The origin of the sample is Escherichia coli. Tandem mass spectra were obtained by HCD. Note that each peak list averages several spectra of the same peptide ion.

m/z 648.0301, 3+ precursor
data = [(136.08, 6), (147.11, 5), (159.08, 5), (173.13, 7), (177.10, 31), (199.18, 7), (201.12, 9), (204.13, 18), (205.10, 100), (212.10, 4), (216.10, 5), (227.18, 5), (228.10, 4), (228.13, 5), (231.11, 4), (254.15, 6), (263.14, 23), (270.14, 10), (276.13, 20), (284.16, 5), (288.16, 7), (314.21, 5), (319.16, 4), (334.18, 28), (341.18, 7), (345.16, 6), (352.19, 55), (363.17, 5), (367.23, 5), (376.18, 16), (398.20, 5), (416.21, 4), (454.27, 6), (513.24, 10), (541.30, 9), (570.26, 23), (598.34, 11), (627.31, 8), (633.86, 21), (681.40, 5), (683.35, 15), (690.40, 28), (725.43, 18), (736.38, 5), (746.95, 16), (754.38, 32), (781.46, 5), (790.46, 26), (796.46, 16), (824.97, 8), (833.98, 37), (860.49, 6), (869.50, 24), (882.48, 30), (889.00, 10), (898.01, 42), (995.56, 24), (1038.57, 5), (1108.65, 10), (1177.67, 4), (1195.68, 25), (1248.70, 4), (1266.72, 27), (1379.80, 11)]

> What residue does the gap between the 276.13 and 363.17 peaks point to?
The spacing of 87.04 matches serine (S), whose residue mass is 87.03.

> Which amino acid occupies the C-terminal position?
Residue: lysine (K).

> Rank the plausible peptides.
FGASSLLASLLKALGHGDGK (prob. 99%)

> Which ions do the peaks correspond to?
b2 205.10; y19^2+ 898.01; y17^2+ 833.98; y8 754.38; a2 177.10; y9 882.48; y14^2+ 690.40; y13 1266.72; y16^2+ 790.46; y12 1195.68; y10 995.56; y18^2+ 869.50; y6 570.26; y13^2+ 633.86; b3 276.13; y2 204.13; y4 376.18; y15^2+ 746.95; y7 683.35; y12^2+ 598.34; y14 1379.80; y11 1108.65; y5 513.24; y19-18^2+ 889.00; internal SSL-18 270.14; internal SL 201.12; y17-18^2+ 824.97; internal LL-28 199.18; internal SSL 288.16; internal SL-28 173.13; y18-18^2+ 860.49; b4-18 345.16; internal LL 227.18; internal AS 159.08; y16-18^2+ 781.46; b4 363.17; y8-18 736.38; internal SLL 314.21; y14-18^2+ 681.40; internal GAS 216.10; y1 147.11; y12-18 1177.67; y13-18 1248.70; y3 319.16

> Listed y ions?
y1, y2, y3, y4, y5, y6, y7, y8, y9, y10, y11, y12, y13, y14, y15, y16, y17, y18 and y19.

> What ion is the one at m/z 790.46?
The peak at m/z 790.46 is y16^2+: the last 16 residues (SLLASLLKALGHGDGK), charge 2+.

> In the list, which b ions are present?
b2, b3 and b4.

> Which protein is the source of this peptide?
Deoxyribose-phosphate aldolase (deoC, P0A6L0), residues 235 to 254.